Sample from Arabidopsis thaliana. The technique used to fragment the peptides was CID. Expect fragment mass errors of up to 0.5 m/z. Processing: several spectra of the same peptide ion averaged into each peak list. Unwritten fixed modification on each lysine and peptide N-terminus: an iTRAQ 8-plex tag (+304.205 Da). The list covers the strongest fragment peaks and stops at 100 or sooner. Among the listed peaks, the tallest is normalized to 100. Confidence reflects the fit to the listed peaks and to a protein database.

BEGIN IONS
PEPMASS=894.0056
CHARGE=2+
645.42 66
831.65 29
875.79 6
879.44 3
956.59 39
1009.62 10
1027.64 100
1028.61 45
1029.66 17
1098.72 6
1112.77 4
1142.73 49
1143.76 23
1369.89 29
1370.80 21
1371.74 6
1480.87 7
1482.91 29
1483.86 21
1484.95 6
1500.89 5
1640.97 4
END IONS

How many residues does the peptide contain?
Residues: 13.

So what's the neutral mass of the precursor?
The m/z less the proton mass (1.00728), all multiplied by 2, is 1785.997 Da.

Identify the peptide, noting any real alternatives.
- LNIDAPTIPMELR, secure

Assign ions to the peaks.
645.42 y5, 956.59 y8 +PTI, 1027.64 y9 +A, 1369.89 y12 +NID, 831.65 b5, 1029.66 b7 +PT, 1009.62 y9-H2O, 1482.91 b11-NH3, 1142.73 y10 or b8, 1028.61 y9 M+1, 1483.86 b11-NH3 M+1

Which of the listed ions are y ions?
y5, y8, y9 and y12.

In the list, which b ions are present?
b5 and b7.

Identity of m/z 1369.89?
Ion: y12. m/z: 1369.89. Corresponds to the last 12 residues (NIDAPTIPMELR), charge 1+.